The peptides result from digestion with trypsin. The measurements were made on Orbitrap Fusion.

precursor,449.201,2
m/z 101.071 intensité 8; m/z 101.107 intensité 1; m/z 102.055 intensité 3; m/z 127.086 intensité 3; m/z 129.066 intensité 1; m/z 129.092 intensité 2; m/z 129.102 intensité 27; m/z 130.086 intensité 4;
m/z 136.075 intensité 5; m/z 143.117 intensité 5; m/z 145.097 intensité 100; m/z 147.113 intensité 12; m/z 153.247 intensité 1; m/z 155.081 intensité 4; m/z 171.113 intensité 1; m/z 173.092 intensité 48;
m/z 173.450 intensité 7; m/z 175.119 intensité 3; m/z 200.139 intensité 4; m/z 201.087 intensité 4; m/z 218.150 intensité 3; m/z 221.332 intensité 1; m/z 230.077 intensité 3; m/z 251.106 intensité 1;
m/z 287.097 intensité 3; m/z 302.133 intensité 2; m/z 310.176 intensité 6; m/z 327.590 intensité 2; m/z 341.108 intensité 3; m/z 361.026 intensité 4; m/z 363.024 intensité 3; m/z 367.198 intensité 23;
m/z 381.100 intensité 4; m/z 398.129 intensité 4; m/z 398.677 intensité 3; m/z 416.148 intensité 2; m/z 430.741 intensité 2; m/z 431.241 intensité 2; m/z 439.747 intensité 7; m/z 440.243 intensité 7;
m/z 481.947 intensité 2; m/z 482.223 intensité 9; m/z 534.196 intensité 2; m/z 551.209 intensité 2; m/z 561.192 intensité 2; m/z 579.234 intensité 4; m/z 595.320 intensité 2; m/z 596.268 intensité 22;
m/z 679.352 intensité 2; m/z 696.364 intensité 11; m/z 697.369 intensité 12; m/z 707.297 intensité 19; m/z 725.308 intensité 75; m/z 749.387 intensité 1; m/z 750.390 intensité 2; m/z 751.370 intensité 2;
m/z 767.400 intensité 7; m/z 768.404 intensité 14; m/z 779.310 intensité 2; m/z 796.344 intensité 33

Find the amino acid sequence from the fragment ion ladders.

The precursor at m/z 449.201, charge 2+, has a neutral mass of 896.387 Da.

y series read C-terminus first; origin at water plus a proton (19.018):
y1 147.113: +128.095 = K
y2 310.176: +163.063 = Y
y3 367.198: +57.022 = G
y4 482.223: +115.025 = D
y5 596.268: +114.045 = N
y6 725.308: +129.040 = E
y7 796.344: +71.036 = A
Beyond the last y ion, up to the whole peptide (MH+): 101.05 = T

b series, N-terminal residue first, counted from a proton (1.007):
b2 173.092: +172.085 = a gap (could be A + T, in either order)
b3 302.133: +129.041 = E

For the matched peptide, TAENDGYK, the calculated mass is 896.388 Da.

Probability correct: 99%
Peak identities:
145.097: a2
725.308: y6
173.092: b2
796.344: y7
129.102: y1-H2O
367.198: y3
596.268: y5
707.297: y6-H2O
147.113: y1
482.223: y4
310.176: y2
136.075: immonium Y
130.086: y1-NH3
155.081: b2-H2O
201.087: AE internal
579.234: y5-NH3
102.055: immonium E
230.077: ND internal
398.677: y7 2+
287.097: NDG internal
302.133: b3
101.107: immonium K